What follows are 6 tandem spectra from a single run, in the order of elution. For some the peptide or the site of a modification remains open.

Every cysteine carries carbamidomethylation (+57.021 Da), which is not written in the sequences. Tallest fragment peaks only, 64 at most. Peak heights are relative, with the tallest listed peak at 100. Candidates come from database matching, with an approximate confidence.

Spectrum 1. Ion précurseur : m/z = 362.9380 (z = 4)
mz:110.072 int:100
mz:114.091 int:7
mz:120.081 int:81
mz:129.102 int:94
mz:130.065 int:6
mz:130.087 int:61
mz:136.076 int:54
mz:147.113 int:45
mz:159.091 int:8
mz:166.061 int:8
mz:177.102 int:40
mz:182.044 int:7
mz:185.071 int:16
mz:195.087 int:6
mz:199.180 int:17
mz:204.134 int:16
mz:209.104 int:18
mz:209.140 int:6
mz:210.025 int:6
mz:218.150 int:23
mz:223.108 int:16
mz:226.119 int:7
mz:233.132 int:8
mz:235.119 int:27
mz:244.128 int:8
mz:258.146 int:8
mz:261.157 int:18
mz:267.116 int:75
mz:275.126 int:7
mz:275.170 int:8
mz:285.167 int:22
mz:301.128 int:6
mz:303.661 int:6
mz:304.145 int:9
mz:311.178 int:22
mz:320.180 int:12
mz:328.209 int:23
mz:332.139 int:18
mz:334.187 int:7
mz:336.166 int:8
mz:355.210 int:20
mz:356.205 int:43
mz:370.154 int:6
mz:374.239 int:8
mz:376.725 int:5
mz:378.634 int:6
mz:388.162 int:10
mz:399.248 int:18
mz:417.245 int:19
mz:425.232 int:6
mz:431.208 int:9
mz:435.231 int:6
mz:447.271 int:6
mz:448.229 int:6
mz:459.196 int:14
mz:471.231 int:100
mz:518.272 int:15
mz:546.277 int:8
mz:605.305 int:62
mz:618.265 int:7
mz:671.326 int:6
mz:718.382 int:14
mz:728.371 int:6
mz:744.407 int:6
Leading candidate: RAGADM(ox)IISYHAK [confident, 99%]
Error: -0.9 ppm; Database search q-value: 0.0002; Organism: Helicobacter pylori
Marked peaks: y1 at 147.113, y2 at 218.150, y3 at 355.210, y4 at 518.272, y5 at 605.305, y6 at 718.382, b3 at 285.167, b4 at 356.205, b5 at 471.231, b6 at 618.265, y1-H2O at 129.102, y1-NH3 at 130.087, a4 at 328.209, internal HA at 209.104, internal YH at 301.128, internal SYH-H2O at 370.154, internal SYH at 388.162, internal SYHA at 459.196, Imm-H at 110.072, Imm-Y at 136.076

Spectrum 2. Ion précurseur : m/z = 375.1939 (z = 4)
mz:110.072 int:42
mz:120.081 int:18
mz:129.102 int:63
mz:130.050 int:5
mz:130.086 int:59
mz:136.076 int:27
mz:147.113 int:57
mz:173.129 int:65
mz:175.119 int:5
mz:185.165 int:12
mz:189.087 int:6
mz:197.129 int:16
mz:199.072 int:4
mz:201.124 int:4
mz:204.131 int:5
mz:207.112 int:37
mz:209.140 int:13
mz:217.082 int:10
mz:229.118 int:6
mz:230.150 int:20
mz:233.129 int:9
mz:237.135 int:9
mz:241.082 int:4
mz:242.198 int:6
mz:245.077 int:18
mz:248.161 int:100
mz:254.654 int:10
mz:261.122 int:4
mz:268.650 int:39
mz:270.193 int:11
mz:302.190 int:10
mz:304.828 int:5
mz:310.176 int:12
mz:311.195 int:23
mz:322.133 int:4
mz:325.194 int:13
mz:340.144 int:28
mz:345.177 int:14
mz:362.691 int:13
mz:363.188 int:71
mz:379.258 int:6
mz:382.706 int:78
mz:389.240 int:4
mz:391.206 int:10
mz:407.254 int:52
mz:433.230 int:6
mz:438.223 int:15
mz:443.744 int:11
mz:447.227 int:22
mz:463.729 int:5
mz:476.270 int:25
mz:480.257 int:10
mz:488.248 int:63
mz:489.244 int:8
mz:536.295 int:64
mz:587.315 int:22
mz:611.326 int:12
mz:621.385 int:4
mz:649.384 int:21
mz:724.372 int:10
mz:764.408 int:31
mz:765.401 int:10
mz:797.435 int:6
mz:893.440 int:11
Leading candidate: RIHEIDEELDTK [confident, 99%]
Error: -0.4 ppm; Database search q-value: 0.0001
Marked peaks: y1 at 147.113, y2 at 248.161, y3 at 363.188, y4 at 476.270, b2 at 270.193, b3 at 407.254, b3++ at 204.131, b4 at 536.295, b4++ at 268.650, b5 at 649.384, b5++ at 325.194, b6 at 764.408, b6++ at 382.706, b7 at 893.440, b7++ at 447.227, y1-H2O at 129.102, y1-NH3 at 130.086, y2-H2O at 230.150, y3-H2O at 345.177, b3-H2O at 389.240, b7-H2O++ at 438.223, a2 at 242.198, a3 at 379.258, a5 at 621.385, internal DT-CO at 189.087, internal DT-H2O at 199.072, internal ID-CO at 201.124, internal DT at 217.082, internal ID at 229.118, internal DE at 245.077, Imm-H at 110.072

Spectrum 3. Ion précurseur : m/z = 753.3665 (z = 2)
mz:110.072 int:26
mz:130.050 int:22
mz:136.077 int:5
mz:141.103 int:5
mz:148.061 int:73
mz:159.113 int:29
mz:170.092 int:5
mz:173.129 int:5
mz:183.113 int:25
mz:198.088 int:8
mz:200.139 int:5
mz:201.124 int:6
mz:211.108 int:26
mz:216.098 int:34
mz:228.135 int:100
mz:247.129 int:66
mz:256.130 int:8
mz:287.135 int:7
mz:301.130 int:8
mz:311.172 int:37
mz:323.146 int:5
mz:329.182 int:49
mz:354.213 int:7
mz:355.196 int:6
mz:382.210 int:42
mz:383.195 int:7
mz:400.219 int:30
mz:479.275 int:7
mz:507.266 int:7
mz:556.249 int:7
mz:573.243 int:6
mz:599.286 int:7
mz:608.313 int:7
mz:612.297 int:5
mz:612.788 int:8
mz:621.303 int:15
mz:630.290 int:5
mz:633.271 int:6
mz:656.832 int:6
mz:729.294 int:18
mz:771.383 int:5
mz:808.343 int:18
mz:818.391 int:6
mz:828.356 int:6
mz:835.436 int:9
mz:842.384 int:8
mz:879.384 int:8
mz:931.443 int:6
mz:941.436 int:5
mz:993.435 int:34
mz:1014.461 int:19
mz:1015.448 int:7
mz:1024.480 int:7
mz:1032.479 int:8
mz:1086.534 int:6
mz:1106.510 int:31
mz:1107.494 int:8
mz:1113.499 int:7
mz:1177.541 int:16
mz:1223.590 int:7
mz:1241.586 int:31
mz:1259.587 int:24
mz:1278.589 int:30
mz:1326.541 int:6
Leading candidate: INTAINAHYSSSVE [confident, 99%]
Error: +1.8 ppm; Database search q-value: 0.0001; Organism: Helicobacter pylori
Marked peaks: y1 at 148.061, y2 at 247.129, y7 at 808.343, y8 at 879.384, y9 at 993.435, y10 at 1106.510, y11 at 1177.541, y12 at 1278.589, b2 at 228.135, b3 at 329.182, b4 at 400.219, b8 at 835.436, b12 at 1259.587, y1-H2O at 130.050, b2-NH3 at 211.108, b3-H2O at 311.172, b4-H2O at 382.210, b4-NH3 at 383.195, b12-H2O at 1241.586, b12-H2O++ at 621.303, a2 at 200.139, internal NT-H2O at 198.088, internal NT at 216.098, internal NTA at 287.135, internal HY at 301.130, internal NAH at 323.146, Imm-H at 110.072, Imm-Y at 136.077

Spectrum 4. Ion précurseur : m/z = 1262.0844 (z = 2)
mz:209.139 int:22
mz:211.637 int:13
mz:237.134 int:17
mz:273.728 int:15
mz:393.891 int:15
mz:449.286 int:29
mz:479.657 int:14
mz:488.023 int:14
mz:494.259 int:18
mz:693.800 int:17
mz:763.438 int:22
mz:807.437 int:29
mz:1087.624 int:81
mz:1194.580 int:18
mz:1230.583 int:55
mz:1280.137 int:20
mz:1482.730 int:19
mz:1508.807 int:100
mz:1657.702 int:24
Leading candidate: HVIVVSGDGDGFAIGGNHTM(ox)HACR [possible, 60%]
Marked peaks: b2 at 237.134, b4 at 449.286, b8 at 807.437, a2 at 209.139

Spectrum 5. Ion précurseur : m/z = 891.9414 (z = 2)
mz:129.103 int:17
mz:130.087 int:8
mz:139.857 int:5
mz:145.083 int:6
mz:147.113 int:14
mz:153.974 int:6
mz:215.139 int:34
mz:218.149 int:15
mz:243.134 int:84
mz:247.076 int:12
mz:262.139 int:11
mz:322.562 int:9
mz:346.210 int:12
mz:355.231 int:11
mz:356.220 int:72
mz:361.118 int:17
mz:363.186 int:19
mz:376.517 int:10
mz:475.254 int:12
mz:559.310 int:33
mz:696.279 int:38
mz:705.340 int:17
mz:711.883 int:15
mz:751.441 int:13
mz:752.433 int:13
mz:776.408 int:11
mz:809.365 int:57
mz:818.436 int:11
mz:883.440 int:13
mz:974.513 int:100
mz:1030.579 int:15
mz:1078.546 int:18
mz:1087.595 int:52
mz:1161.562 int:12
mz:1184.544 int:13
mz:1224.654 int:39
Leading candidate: MDNPTHLGVITEEQAK [confident, 99%]
Error: +3.6 ppm; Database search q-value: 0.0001
Marked peaks: y1 at 147.113, y2 at 218.149, y3 at 346.210, y4 at 475.254, y6 at 705.340, y7 at 818.436, y9 at 974.513, y10 at 1087.595, y11 at 1224.654, y13++ at 711.883, b2 at 247.076, b3 at 361.118, b6 at 696.279, b7 at 809.365, b10 at 1078.546, y1-H2O at 129.103, y1-NH3 at 130.087, b11-H2O at 1161.562, p-NH3++ at 883.440, internal IT at 215.139

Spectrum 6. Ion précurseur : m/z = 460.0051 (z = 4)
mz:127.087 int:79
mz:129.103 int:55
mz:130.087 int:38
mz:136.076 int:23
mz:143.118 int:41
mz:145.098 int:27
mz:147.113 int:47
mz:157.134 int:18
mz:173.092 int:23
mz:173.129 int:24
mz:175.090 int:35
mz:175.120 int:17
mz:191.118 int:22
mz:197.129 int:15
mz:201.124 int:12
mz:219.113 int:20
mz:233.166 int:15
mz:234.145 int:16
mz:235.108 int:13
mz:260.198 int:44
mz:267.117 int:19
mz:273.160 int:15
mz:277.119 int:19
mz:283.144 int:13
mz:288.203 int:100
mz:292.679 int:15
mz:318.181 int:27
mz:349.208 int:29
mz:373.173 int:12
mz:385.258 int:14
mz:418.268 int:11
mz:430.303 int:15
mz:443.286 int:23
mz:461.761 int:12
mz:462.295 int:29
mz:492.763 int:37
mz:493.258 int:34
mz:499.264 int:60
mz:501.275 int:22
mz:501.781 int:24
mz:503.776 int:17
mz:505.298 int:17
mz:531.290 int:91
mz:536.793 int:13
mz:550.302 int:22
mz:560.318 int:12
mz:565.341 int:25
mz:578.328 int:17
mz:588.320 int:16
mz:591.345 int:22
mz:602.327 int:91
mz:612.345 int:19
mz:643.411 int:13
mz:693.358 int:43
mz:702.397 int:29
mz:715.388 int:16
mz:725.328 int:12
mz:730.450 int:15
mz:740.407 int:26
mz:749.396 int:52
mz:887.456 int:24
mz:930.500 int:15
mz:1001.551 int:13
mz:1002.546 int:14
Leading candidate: IRDNLQLPPTHYEIK [confident, 99%]
Error: +1.0 ppm; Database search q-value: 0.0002; Organism: Helicobacter pylori
Marked peaks: y1 at 147.113, y2 at 260.198, y7 at 887.456, y8++ at 492.763, b4 at 499.264, b5 at 612.345, b6 at 740.407, y1-H2O at 129.103, y1-NH3 at 130.087, b2-NH3++ at 127.087, internal PPTHYE at 725.328, Imm-Y at 136.076

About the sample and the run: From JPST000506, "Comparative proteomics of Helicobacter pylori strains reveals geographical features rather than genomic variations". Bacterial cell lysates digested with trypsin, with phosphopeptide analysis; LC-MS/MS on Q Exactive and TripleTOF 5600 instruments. Cleaved with trypsin.